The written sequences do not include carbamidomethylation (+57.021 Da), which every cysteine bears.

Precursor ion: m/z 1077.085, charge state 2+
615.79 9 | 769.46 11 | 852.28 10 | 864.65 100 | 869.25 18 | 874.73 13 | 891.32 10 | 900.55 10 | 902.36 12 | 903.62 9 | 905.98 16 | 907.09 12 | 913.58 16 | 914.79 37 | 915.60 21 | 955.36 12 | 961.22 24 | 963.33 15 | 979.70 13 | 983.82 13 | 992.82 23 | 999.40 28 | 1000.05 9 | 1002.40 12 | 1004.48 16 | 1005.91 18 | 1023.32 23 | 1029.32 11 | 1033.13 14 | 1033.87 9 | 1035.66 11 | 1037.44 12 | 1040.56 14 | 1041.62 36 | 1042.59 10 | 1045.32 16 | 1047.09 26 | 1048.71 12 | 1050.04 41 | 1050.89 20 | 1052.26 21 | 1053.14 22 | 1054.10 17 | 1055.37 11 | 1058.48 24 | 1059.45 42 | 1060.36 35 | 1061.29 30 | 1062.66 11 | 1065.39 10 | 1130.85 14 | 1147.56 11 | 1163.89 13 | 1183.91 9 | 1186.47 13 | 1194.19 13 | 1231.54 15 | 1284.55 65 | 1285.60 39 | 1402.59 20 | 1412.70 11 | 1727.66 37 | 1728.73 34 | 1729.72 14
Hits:
1) QVVVPFAQPDSAVGAALEGAVK (prob. 90%)
Modified residues: none | Molecular formula: C97H157N25O30 | Monoisotopic mass: 2152.1528 Da | Share of listed intensity explained: 26% | Bonds covered: 4 of 21 | Measured neutral mass: 2152.155 Da | Residues the ladder does not order: Q1-V2, P5-A7, P9-K22
Fragment annotation:
mz,ion
1284.55,y14
1412.70,y15
1727.66,y18
864.65,y18++
963.33,y20++
869.25,b8
852.28,b8-NH3
1285.60,y14 M+1
1728.73,y18 M+1

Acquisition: Enzymatic digestion was performed using trypsin. Fragmentation was done with CID. Low-resolution MS/MS; allow 0.5 m/z on fragment masses.